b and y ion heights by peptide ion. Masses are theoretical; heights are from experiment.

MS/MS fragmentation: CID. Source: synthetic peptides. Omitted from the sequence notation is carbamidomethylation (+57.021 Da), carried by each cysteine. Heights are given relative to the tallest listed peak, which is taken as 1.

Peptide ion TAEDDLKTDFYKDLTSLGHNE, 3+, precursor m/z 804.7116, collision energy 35
262.103  0.079 y2
302.135  0.053 b3
399.162  0.184 y3
417.162  0.053 b4
435.719  0.026 y8 2+
456.184  0.316 y4
532.189  0.132 b5
557.280  0.237 y10 2+
568.759  0.053 b10 2+
569.268  0.237 y5
638.812  0.158 y11 2+
645.273  0.237 b6
650.291  0.053 b11 2+
656.300  0.632 y6
712.346  0.868 y12 2+
714.338  0.210 b12 2+
757.348  0.790 y7
769.860  0.158 y13 2+
771.852  0.658 b13 2+
773.368  0.210 b7
820.384  0.184 y14 2+
828.394  0.342 b14 2+
870.432  0.553 y8
874.415  0.132 b8
878.917  0.158 b15 2+
884.431  0.369 y15 2+
922.433  0.105 b16 2+
940.973  0.263 y16 2+
978.975  0.369 b17 2+
985.458  0.868 y9
989.442  0.790 b9
998.487  0.421 y17 2+
1007.486  0.237 b18 2+
1056.000  0.421 y18 2+
1076.016  0.947 b19 2+
1113.553  0.237 y10
1120.521  1.000 y19 2+
1133.037  0.026 b20 2+
1136.511  0.263 b10
1156.040  0.105 y20 2+
1276.617  0.053 y11
1299.574  0.342 b11
1427.669  0.026 b12

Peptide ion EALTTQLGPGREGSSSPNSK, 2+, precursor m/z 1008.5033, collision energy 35
348.188  0.018 y3
445.241  0.255 y4
532.273  0.091 y5
619.305  0.055 y6
630.302  0.036 y13 2+
644.325  0.036 b6
686.844  0.055 y14 2+
706.337  0.073 y7
750.874  0.073 y15 2+
757.409  0.055 b7
763.358  0.218 y8
801.398  0.182 y16 2+
814.430  0.036 b8
834.913  0.018 b17 2+
851.921  0.309 y17 2+
892.401  0.127 y9
908.463  0.273 y18 2+
935.451  0.091 b19 2+
943.982  0.327 y19 2+
968.505  0.055 b10
1048.502  0.055 y10
1105.523  0.055 y11
1124.606  0.146 b11
1202.576  0.455 y12
1253.648  0.218 b12
1259.597  1.000 y13
1310.670  0.091 b13
1372.682  0.364 y14
1397.702  0.127 b14
1484.734  0.182 b15
1500.740  0.127 y15
1571.766  0.473 b16
1601.788  0.091 y16
1702.835  0.036 y17
1782.862  0.055 b18
1869.894  0.018 b19

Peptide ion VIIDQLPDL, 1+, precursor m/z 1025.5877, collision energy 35
326.244  0.020 b3
344.182  0.040 y3
441.271  0.030 b4
457.266  0.040 y4
569.329  0.330 b5
585.324  0.020 y5
682.413  1.000 b6
700.351  0.030 y6
779.466  0.020 b7
813.435  0.040 y7
894.493  0.070 b8

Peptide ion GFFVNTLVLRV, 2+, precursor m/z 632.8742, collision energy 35
274.187  0.190 y2
350.739  0.010 y6 2+
352.166  0.020 b3
387.271  0.310 y3
451.234  0.060 b4
486.340  0.400 y4
565.277  0.620 b5
574.335  1.000 b10 2+
599.424  0.280 y5
604.364  0.130 y10 2+
666.325  0.030 b6
700.472  0.180 y6
779.409  0.090 b7
814.515  0.330 y7
878.477  0.120 b8
991.561  0.140 b9
1147.662  0.010 b10

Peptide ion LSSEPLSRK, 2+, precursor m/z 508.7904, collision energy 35
201.123  0.080 b2
252.169  0.070 y4 2+
288.155  0.010 b3
300.695  0.190 y5 2+
303.214  0.020 y2
365.216  0.030 y6 2+
390.246  0.090 y3
408.732  0.420 y7 2+
417.198  0.090 b4
435.738  0.030 b8 2+
452.248  0.440 y8 2+
503.330  0.040 y4
600.383  1.000 y5
627.335  0.020 b6
729.425  0.110 y6
816.457  0.200 y7
870.468  0.070 b8
903.489  0.050 y8

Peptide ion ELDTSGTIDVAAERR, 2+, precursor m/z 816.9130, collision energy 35
331.220  0.080 y2
408.720  0.010 y7 2+
544.296  0.030 y10 2+
546.241  0.020 b5
587.812  0.030 y11 2+
602.337  0.020 y5
603.262  0.010 b6
638.336  1.000 y12 2+
695.850  0.070 y13 2+
701.405  0.460 y6
704.310  0.020 b7
752.392  0.180 y14 2+
932.421  0.090 b9
1302.606  0.010 b13
1458.707  0.030 b14

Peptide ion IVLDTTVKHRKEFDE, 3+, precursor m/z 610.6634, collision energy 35
213.160  0.030 b2
480.730  0.010 y7 2+
594.312  0.010 y9 2+
695.360  0.060 y11 2+
752.873  0.110 y12 2+
809.415  1.000 y13 2+
841.965  0.020 b14 2+
858.949  0.100 y14 2+